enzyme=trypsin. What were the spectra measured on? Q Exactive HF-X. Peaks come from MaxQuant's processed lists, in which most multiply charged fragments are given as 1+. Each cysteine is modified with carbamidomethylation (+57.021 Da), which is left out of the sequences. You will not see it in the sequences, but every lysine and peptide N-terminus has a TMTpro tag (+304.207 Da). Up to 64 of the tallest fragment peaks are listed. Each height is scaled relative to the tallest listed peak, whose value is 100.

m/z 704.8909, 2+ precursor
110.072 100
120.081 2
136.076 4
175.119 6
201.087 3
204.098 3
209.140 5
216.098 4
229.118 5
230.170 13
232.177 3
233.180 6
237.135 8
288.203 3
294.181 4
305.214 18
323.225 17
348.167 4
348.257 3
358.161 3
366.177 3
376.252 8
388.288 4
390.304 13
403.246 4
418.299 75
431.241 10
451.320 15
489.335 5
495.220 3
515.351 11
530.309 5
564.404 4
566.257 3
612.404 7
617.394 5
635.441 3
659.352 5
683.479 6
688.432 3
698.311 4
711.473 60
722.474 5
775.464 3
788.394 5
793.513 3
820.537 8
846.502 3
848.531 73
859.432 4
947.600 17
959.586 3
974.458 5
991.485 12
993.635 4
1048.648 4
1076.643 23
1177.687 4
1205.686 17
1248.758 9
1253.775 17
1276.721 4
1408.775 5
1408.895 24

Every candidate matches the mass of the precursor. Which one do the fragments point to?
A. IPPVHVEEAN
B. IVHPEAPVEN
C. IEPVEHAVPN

Select A (IPPVHVEEAN). Ion matches (b and y): 12 for A, 4 for B and 3 for C.

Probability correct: 99%
Labelled peaks: y2 at 204.098, y6 at 698.311, y9 at 991.485, b1 at 418.299, b2 at 515.351, b3 at 612.404, b4 at 711.473, b5 at 848.531, b6 at 947.600, b7 at 1076.643, b8 at 1205.686, b9 at 1276.721, y9-NH3 at 974.458, a1 at 390.304, a4 at 683.479, a5 at 820.537, a7 at 1048.648, a8 at 1177.687, precursor at 1408.775, internal EA at 201.087, internal VH-CO at 209.140, internal VE at 229.118, internal VH at 237.135, internal PPV at 294.181, internal HVE-H2O at 348.167, internal VEE at 358.161, internal HVE at 366.177, internal PPVH at 431.241, internal HVEE at 495.220, internal PPVHV at 530.309, internal PPVHVE at 659.352, imm. H at 110.072, whole tag at 305.214